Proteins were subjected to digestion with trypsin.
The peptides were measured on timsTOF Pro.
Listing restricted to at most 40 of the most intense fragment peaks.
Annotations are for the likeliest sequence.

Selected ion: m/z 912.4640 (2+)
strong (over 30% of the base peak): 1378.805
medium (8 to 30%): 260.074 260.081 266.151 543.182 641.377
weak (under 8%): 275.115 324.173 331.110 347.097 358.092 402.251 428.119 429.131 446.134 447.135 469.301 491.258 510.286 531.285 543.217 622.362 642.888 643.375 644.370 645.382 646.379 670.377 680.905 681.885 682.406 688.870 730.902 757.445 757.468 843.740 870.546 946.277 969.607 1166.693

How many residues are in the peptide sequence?
Peptide length = 17 residues.

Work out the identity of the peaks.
{"1378.805": "y13", "543.182": "b5", "641.377": "y12^2", "260.074": "b2", "266.151": "PPA internal", "531.285": "y4", "428.119": "b4-18", "331.110": "b3", "402.251": "y3", "446.134": "b4", "870.546": "y7", "644.370": "y5", "680.905": "y13-18^2", "1166.693": "y11-18", "469.301": "ILLE internal", "757.468": "y6", "969.607": "y8"}

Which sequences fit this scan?
[Formyl]-AC[Carbamidomethyl]ADPPAGSVILLENLR
P(correct): 0.90

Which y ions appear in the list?
y3, y4, y5, y6, y7, y8, y12 and y13.

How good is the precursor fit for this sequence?
The m/z should be 912.4696 in theory, so the error is -6.2 ppm.

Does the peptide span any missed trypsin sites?
None were missed.

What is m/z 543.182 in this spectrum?
The ion b5 accounts for m/z 543.182: the first 5 residues (ACADP), charge 1+.